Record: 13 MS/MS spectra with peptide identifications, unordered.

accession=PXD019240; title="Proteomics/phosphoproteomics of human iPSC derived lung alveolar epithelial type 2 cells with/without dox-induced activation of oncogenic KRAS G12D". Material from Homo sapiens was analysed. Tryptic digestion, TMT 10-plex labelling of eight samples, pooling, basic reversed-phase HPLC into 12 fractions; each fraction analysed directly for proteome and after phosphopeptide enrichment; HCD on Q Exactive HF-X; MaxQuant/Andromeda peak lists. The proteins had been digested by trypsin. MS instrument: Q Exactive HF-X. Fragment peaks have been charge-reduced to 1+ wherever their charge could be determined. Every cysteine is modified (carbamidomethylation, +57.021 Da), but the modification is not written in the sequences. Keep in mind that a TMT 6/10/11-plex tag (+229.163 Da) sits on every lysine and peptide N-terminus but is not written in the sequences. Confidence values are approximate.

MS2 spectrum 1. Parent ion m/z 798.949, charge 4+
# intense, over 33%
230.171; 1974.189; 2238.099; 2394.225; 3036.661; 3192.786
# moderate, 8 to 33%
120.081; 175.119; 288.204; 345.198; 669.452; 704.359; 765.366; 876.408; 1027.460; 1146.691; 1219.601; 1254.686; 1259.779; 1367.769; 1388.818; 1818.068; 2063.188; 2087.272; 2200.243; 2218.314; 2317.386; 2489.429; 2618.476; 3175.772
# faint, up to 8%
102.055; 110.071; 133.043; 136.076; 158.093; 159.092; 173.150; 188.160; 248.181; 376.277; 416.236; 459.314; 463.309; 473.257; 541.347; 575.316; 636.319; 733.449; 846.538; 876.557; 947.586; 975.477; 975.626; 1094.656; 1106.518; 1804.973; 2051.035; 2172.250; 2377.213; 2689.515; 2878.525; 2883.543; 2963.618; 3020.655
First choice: STTKVGNIEIKDLMVGDEASELR (confident, 99%)
Monoisotopic mass: 3191.7680 Da; Backbone bonds with an ion: 14 of 22; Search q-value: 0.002; Taxon: Homo sapiens; Observed mass: 3191.767 Da
Assigned peaks:
  102.055 immonium E
  158.093 y1-NH3
  175.119 y1
  230.171 cleaved tag
  288.204 y2
  575.316 y5
  704.359 y6
  876.408 y8
  876.557 b4
  975.477 y9
  975.626 b5
  1106.518 y10
  1146.691 b7
  1219.601 y11
  1259.779 b8
  1388.818 b9
  1804.973 y14
  1974.189 b12
  2087.272 b13
  2218.314 b14
  2317.386 b15
  2489.429 b17
  2618.476 b18
  2689.515 b19
  3192.786 parent

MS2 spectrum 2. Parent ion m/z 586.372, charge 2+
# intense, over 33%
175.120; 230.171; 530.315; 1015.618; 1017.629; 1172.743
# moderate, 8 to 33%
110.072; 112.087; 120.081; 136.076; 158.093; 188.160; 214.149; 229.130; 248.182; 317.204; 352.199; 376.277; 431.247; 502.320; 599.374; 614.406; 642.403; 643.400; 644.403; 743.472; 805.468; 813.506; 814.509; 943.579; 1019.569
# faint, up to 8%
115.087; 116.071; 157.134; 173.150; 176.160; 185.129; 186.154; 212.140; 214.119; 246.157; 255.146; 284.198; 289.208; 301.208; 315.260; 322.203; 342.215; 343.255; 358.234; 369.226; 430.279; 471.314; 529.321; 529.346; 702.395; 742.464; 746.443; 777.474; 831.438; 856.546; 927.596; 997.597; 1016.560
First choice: SNVIVALAR (confident, 99%)
Monoisotopic mass: 1170.7287 Da; Backbone bonds with an ion: 8 of 8; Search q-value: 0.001; Taxon: Homo sapiens; Observed mass: 1170.729 Da
Assigned peaks:
  112.087 immonium R-NH3
  158.093 y1-NH3
  175.120 y1
  229.130 y2-NH3
  230.171 cleaved tag
  246.157 y2
  284.198 int(IVA)
  289.208 a1
  317.204 b1
  342.215 y3-NH3
  430.279 y4
  431.247 b2
  502.320 a3
  529.346 y5
  530.315 b3
  643.400 b4
  742.464 b5
  813.506 b6

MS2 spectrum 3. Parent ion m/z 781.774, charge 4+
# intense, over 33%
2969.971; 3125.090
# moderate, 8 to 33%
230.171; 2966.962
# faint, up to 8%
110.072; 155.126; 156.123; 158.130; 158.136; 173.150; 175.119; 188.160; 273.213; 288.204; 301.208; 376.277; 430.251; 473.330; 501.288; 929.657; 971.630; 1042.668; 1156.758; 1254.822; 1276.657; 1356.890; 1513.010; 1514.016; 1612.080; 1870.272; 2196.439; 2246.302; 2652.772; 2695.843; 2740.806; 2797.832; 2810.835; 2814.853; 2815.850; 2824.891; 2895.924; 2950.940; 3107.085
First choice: AEAIKALVKPKEVKPK (probable, 90%)
Monoisotopic mass: 3123.0700 Da; Backbone bonds with an ion: 10 of 15; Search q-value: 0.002; Taxon: Homo sapiens; Observed mass: 3123.067 Da
Assigned peaks:
  230.171 cleaved tag
  273.213 a1
  301.208 b1
  376.277 y1
  430.251 b2
  473.330 y2
  501.288 b3
  929.657 y4
  971.630 b5
  1042.668 b6
  1254.822 b8
  1513.010 y7
  1612.080 b9
  1870.272 y8

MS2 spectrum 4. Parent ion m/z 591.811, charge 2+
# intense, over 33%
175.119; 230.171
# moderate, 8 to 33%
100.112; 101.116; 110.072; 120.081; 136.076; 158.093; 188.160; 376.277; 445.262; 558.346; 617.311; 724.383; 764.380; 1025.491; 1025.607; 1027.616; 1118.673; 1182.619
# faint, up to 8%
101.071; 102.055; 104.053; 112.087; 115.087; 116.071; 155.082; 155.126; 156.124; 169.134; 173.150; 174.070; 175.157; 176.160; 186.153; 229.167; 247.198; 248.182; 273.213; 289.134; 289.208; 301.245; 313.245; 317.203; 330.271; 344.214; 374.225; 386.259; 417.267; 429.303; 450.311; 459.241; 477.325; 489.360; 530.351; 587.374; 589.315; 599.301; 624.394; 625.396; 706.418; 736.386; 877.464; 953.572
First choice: NDGTFLMR (confident, 98%)
Monoisotopic mass: 1181.6066 Da; Backbone bonds with an ion: 6 of 7; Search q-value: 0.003; Taxon: Homo sapiens; Observed mass: 1181.607 Da
Assigned peaks:
  104.053 immonium M
  112.087 immonium R-NH3
  120.081 immonium F
  158.093 y1-NH3
  175.119 y1
  230.171 cleaved tag
  289.134 y2-NH3
  344.214 b1
  459.241 b2
  589.315 a4
  599.301 b4-H2O
  617.311 b4
  724.383 y6
  736.386 a5
  764.380 b5
  877.464 b6
  1182.619 parent

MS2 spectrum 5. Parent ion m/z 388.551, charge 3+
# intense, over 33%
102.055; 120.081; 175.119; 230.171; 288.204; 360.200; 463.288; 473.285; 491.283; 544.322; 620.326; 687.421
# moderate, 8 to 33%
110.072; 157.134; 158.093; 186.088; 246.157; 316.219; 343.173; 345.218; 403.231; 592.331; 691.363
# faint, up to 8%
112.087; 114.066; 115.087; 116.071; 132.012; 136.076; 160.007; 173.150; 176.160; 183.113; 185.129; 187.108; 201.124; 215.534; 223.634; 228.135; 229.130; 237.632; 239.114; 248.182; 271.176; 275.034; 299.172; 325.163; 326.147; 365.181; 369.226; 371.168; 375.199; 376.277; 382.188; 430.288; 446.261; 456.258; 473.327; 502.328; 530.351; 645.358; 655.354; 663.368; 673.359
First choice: NFEALNAR (confident, 99%)
Monoisotopic mass: 1162.6298 Da; Backbone bonds with an ion: 6 of 7; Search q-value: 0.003; Taxon: Homo sapiens; Observed mass: 1162.631 Da
Assigned peaks:
  102.055 immonium E
  112.087 immonium R-NH3
  120.081 immonium F
  157.134 int(AL-CO)
  158.093 y1-NH3
  175.119 y1
  185.129 int(AL)
  186.088 int(NA)
  228.135 int(LN)
  229.130 y2-NH3
  230.171 cleaved tag
  246.157 y2
  299.172 int(ALN)
  316.219 a1
  343.173 y3-NH3
  360.200 y3
  456.258 y4-NH3
  463.288 a2
  473.285 y4
  491.283 b2
  544.322 y5
  592.331 a3
  620.326 b3
  655.354 y6-H2O
  663.368 a4
  673.359 y6
  691.363 b4

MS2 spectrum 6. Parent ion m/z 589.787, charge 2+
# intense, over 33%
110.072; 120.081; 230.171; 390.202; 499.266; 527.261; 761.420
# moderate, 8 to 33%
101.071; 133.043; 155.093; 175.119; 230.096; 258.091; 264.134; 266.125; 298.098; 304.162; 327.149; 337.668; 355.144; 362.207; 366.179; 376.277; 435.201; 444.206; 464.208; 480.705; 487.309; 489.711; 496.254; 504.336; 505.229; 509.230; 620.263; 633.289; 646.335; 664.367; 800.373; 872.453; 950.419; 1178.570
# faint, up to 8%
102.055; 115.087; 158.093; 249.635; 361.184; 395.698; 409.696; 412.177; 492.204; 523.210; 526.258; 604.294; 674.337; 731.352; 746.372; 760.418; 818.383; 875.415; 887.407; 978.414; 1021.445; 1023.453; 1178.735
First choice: CDQLEER (probable, 90%)
Monoisotopic mass: 1177.5600 Da; Backbone bonds with an ion: 6 of 6; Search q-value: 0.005; Taxon: Homo sapiens; Observed mass: 1177.559 Da
Assigned peaks:
  101.071 immonium Q
  102.055 immonium E
  133.043 immonium C(cam)
  158.093 y1-NH3
  175.119 y1
  230.171 cleaved tag
  304.162 y2
  362.207 a1
  390.202 b1
  505.229 b2
  633.289 b3
  746.372 b4
  875.415 b5
  1178.570 parent

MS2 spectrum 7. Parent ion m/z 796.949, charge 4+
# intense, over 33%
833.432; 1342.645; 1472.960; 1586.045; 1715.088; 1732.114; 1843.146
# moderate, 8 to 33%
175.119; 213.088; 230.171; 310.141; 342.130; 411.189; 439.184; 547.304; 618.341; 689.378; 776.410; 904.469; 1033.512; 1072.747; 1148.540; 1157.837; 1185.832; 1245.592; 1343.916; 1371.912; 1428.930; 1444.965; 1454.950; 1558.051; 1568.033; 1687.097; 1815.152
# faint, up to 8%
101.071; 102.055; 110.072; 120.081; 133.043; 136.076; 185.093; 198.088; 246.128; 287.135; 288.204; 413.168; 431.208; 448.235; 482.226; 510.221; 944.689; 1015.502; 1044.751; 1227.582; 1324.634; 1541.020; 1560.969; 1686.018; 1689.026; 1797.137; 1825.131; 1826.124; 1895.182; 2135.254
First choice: KKQIWTLEQPPDEAGSAAVCLR (confident, 99%)
Monoisotopic mass: 3183.7683 Da; Backbone bonds with an ion: 20 of 21; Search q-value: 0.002; Taxon: Homo sapiens; Observed mass: 3183.767 Da
Assigned peaks:
  101.071 immonium Q
  102.055 immonium E
  133.043 immonium C(cam)
  175.119 y1
  185.093 int(PD-CO)
  213.088 int(PD)
  230.171 cleaved tag
  287.135 int(AGSA)
  288.204 y2
  310.141 int(PPD)
  342.130 int(PDE)
  413.168 int(PDEA)
  431.208 y3-NH3
  439.184 int(PPDE)
  448.235 y3
  510.221 int(PPDEA)
  547.304 y4
  618.341 y5
  689.378 y6
  776.410 y7
  833.432 y8
  904.469 y9
  944.689 b2
  1015.502 y10-H2O
  1033.512 y10
  1044.751 a3
  1072.747 b3
  1148.540 y11
  1157.837 a4
  1185.832 b4
  1227.582 y12-H2O
  1245.592 y12
  1324.634 y13-H2O
  1342.645 y13
  1343.916 a5
  1371.912 b5
  1444.965 a6
  1454.950 b6-H2O
  1472.960 b6
  1558.051 a7
  1568.033 b7-H2O
  1586.045 b7
  1687.097 a8
  1715.088 b8
  1815.152 a9
  1825.131 b9-H2O
  1826.124 b9-NH3
  1843.146 b9
  2135.254 b12-NH3

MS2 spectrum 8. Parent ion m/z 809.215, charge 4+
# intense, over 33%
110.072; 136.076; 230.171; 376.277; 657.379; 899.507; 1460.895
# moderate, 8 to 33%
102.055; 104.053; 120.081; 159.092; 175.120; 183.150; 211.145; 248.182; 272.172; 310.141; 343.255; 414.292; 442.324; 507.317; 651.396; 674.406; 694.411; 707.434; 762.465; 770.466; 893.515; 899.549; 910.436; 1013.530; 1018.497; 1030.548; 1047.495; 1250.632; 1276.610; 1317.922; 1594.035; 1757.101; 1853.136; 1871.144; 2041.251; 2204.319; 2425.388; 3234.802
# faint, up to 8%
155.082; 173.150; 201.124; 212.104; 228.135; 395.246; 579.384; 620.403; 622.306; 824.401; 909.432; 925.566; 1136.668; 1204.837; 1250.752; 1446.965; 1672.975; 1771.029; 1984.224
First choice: IAQDLEMYGINYFEIKNKK (confident, 99%)
Monoisotopic mass: 3232.8341 Da; Backbone bonds with an ion: 15 of 18; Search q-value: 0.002; Taxon: Homo sapiens; Observed mass: 3232.831 Da
Assigned peaks:
  102.055 immonium E
  104.053 immonium M
  120.081 immonium F
  136.076 immonium Y
  228.135 int(IN)
  230.171 cleaved tag
  343.255 b1
  376.277 y1
  414.292 b2
  657.379 b4
  770.466 b5
  899.507 b6
  1013.530 b7-NH3
  1030.548 b7
  1204.837 y4
  1250.632 b9
  1317.922 y5
  1446.965 y6
  1594.035 y7
  1757.101 y8
  1853.136 y9-H2O
  1871.144 y9
  1984.224 y10
  2041.251 y11
  2204.319 y12

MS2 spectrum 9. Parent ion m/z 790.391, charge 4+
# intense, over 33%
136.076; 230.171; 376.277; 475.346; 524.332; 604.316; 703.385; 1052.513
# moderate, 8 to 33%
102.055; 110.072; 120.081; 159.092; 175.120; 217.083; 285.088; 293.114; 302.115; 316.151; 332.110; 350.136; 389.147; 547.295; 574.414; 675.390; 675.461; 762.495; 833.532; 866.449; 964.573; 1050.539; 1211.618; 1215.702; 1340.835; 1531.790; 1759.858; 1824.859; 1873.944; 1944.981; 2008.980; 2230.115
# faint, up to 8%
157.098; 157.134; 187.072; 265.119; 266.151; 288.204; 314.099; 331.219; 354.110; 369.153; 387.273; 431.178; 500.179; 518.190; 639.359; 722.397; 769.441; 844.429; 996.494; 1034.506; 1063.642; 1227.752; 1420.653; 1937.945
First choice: TTDGVYEGVAIGGDRYPGSTFM[Oxidation]DHVLR (probable, 90%)
Monoisotopic mass: 3157.5342 Da; Backbone bonds with an ion: 12 of 26; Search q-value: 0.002; Taxon: Homo sapiens; Observed mass: 3157.535 Da
Assigned peaks:
  102.055 immonium E
  110.072 immonium H
  120.081 immonium F
  136.076 immonium Y
  157.098 int(GV)
  175.120 y1
  187.072 int(EG)
  217.083 int(TD)
  230.171 cleaved tag
  265.119 int(YE-CO)
  288.204 y2
  293.114 int(YE)
  331.219 b1
  350.136 int(YEG)
  387.273 y3
  524.332 y4
  547.295 b3
  604.316 b4
  639.359 y5
  675.390 a5
  703.385 b5
  722.397 y6-CH4SO
  866.449 b6
  1034.506 y8
  1052.513 b8
  1211.618 y11-CH4SO
  1759.858 y16-CH4SO

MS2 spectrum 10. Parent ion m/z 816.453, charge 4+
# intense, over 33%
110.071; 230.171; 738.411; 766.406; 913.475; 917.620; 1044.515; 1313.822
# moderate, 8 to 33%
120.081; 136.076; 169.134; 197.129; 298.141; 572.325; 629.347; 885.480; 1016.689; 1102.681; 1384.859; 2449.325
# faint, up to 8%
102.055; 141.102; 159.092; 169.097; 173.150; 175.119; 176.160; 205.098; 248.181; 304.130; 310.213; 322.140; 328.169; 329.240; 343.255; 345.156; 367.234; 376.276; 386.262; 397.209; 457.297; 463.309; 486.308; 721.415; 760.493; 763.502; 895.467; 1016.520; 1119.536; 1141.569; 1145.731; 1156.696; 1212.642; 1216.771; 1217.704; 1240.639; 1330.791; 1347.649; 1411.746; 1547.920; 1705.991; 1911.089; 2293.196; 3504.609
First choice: LNDGHFMPVLGFGTYAPAEVPKSK (confident, 99%)
Monoisotopic mass: 3261.7829 Da; Backbone bonds with an ion: 19 of 23; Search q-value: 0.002; Observed mass: 3261.783 Da
Assigned peaks:
  102.055 immonium E
  110.071 immonium H
  120.081 immonium F
  136.076 immonium Y
  141.102 int(AP-CO)
  169.097 int(AP)
  169.134 int(PV-CO)
  197.129 int(PV)
  205.098 int(GF)
  230.171 cleaved tag
  298.141 int(PAE)
  304.130 int(GTY-H2O)
  310.213 int(PVL)
  322.140 int(GTY)
  328.169 int(MPV)
  343.255 b1
  367.234 int(PVLG)
  376.276 y1
  397.209 int(PAEV)
  457.297 b2
  463.309 y2
  572.325 b3
  629.347 b4
  738.411 a5
  766.406 b5
  885.480 a6
  895.467 b6-H2O
  913.475 b6
  917.620 y4
  1016.520 a7
  1016.689 y5
  1044.515 b7
  1141.569 b8
  1145.731 y6
  1212.642 a9
  1216.771 y7
  1240.639 b9
  1313.822 y8
  1384.859 y9
  1547.920 y10
  1705.991 y12

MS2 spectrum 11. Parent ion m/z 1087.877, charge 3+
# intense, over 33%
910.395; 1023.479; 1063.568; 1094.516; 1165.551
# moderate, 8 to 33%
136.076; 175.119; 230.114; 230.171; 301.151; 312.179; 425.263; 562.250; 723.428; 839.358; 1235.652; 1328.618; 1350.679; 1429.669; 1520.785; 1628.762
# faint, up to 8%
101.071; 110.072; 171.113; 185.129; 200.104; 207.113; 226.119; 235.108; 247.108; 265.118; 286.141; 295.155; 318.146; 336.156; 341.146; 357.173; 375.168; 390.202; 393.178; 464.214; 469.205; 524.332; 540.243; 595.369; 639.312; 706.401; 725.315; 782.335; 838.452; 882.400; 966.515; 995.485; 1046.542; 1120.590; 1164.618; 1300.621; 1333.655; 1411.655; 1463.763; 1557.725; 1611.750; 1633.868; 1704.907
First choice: CGDYGGALAAYTQALGLDATPQDQAVLHR (confident, 99%)
Monoisotopic mass: 3260.6087 Da; Backbone bonds with an ion: 27 of 28; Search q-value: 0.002; Taxon: Homo sapiens; Observed mass: 3260.609 Da
Assigned peaks:
  101.071 immonium Q
  110.072 immonium H
  136.076 immonium Y
  171.113 int(LG)
  175.119 y1
  185.129 int(AL)
  200.104 int(QA)
  207.113 int(AY-CO)
  226.119 int(PQ)
  230.114 int(TQ)
  230.171 cleaved tag
  235.108 int(AY)
  247.108 int(YT-H2O)
  265.118 int(YT)
  286.141 int(GLD)
  295.155 y2-NH3
  301.151 int(TQA)
  312.179 y2
  318.146 int(AYT-H2O)
  336.156 int(AYT)
  341.146 int(PQD)
  375.168 int(YTQ-H2O)
  390.202 b1
  393.178 int(YTQ)
  425.263 y3
  464.214 int(AYTQ)
  469.205 int(PQDQ)
  524.332 y4
  540.243 int(PQDQA)
  562.250 b3
  595.369 y5
  639.312 int(PQDQAV)
  706.401 y6-NH3
  723.428 y6
  725.315 b4
  782.335 b5
  838.452 y7
  839.358 b6
  882.400 a7
  910.395 b7
  966.515 y8
  995.485 a8
  1023.479 b8
  1046.542 y9-NH3
  1063.568 y9
  1094.516 b9
  1164.618 y10
  1165.551 b10
  1235.652 y11
  1300.621 a11
  1328.618 b11
  1333.655 y12-NH3
  1350.679 y12
  1411.655 b12-H2O
  1429.669 b12
  1463.763 y13
  1520.785 y14
  1557.725 b13
  1628.762 b14
  1633.868 y15
  1704.907 y16

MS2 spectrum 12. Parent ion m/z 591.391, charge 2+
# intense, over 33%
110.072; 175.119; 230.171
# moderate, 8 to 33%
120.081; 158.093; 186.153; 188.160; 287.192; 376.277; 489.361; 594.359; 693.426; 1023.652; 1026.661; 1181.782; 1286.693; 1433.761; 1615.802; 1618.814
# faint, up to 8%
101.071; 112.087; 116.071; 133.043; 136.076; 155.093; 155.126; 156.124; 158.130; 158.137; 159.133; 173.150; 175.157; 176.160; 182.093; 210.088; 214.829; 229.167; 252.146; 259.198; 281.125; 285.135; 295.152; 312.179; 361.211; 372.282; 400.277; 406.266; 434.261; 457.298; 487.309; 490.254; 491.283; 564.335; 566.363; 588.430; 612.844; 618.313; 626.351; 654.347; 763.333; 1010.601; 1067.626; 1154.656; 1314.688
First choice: GIGHVIK (confident, 98%)
Monoisotopic mass: 1180.7698 Da; Backbone bonds with an ion: 6 of 6; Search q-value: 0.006; Taxon: Homo sapiens; Observed mass: 1180.767 Da
Assigned peaks:
  110.072 immonium H
  230.171 cleaved tag
  259.198 a1
  287.192 b1
  372.282 a2
  376.277 y1
  400.277 b2
  457.298 b3
  489.361 y2
  566.363 a4
  588.430 y3
  594.359 b4
  693.426 b5
  1181.782 parent

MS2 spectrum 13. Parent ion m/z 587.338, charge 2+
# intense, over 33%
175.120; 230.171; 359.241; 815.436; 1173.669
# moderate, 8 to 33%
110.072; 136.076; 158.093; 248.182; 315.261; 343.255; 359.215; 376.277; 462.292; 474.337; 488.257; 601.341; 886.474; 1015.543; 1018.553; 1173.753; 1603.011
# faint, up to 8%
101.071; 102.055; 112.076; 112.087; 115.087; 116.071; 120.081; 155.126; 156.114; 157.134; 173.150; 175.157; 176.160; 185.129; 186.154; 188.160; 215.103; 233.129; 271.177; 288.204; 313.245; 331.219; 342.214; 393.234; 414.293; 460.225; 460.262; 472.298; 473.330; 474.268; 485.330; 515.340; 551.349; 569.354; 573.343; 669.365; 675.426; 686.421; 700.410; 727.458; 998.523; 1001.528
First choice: EELVDALR (confident, 99%)
Monoisotopic mass: 1172.6604 Da; Backbone bonds with an ion: 7 of 7; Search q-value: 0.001; Taxon: Homo sapiens; Observed mass: 1172.661 Da
Assigned peaks:
  102.055 immonium E
  112.087 immonium R-NH3
  158.093 y1-NH3
  175.120 y1
  230.171 cleaved tag
  271.177 y2-NH3
  288.204 y2
  331.219 a1
  342.214 y3-NH3
  359.215 b1
  359.241 y3
  460.262 a2
  474.268 y4
  488.257 b2
  601.341 b3
  686.421 y6
  700.410 b4
  815.436 b5
  886.474 b6
  1173.669 parent